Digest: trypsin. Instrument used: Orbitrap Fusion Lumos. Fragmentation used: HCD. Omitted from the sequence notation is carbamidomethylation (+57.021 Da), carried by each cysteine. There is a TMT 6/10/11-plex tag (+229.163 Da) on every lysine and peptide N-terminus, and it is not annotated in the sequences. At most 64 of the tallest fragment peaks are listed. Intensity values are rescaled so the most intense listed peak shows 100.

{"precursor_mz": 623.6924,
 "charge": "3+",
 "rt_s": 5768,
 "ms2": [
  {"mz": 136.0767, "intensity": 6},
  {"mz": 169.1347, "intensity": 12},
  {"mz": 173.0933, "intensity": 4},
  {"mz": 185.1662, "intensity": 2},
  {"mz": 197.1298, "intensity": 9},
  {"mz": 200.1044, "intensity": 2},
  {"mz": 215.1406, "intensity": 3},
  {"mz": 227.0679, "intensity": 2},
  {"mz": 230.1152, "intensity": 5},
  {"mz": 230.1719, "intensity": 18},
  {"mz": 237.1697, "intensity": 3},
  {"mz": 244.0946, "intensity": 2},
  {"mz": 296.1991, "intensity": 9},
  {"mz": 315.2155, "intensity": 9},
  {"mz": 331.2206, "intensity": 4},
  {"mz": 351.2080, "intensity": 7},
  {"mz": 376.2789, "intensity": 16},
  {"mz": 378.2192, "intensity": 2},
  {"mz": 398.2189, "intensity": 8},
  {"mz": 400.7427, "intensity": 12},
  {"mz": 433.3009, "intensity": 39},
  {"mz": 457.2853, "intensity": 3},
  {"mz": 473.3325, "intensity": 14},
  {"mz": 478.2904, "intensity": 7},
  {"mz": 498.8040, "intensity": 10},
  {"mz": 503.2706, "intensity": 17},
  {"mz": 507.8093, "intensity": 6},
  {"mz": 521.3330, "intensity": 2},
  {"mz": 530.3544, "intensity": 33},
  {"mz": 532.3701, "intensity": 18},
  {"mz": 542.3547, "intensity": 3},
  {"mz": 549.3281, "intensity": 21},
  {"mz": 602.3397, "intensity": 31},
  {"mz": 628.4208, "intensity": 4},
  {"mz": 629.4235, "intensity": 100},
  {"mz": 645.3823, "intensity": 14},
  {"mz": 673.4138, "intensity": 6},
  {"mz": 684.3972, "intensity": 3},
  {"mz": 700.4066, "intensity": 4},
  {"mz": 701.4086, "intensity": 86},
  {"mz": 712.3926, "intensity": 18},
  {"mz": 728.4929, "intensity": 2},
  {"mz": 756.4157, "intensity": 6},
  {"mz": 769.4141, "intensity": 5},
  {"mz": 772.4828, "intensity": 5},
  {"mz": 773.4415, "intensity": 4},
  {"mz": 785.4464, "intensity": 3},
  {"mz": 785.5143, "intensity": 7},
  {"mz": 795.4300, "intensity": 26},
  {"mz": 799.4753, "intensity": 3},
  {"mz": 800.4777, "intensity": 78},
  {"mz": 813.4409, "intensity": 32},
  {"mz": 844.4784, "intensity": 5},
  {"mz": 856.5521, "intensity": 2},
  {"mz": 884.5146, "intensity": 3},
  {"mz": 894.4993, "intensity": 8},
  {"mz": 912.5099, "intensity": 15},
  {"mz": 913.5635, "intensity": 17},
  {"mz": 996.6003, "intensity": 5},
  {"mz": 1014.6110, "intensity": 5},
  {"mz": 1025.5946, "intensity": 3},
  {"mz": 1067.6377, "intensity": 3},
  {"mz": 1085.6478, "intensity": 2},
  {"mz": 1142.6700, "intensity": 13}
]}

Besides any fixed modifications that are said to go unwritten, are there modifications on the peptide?
No, none.

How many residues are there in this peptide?
Residue count: 13.

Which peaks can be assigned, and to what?
m/z 376.2789: y1
m/z 473.3325: y2
m/z 237.1697: y2²⁺
m/z 530.3544: y3
m/z 645.3823: y4
m/z 773.4415: y5
m/z 844.4784: y6
m/z 331.2206: b1
m/z 478.2904: b2
m/z 549.3281: b3
m/z 712.3926: b4
m/z 813.4409: b5
m/z 912.5099: b6
m/z 1025.5946: b7
m/z 756.4157: y5-NH3
m/z 378.2192: y5-H2O²⁺
m/z 795.4300: b5-H2O
m/z 894.4993: b6-H2O
m/z 521.3330: a3
m/z 684.3972: a4
m/z 785.4464: a5
m/z 884.5146: a6
m/z 136.0767: imm(Y)
m/z 230.1719: intact tag

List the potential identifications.
TFAYTVLAQDGPK
ID confidence: 0.99

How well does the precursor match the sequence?
The calculated m/z is 623.6889, so the error is +5.6 ppm.

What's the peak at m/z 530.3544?
The peak at m/z 530.3544 is assigned to y3, which represents the last 3 residues (GPK), charge 1+.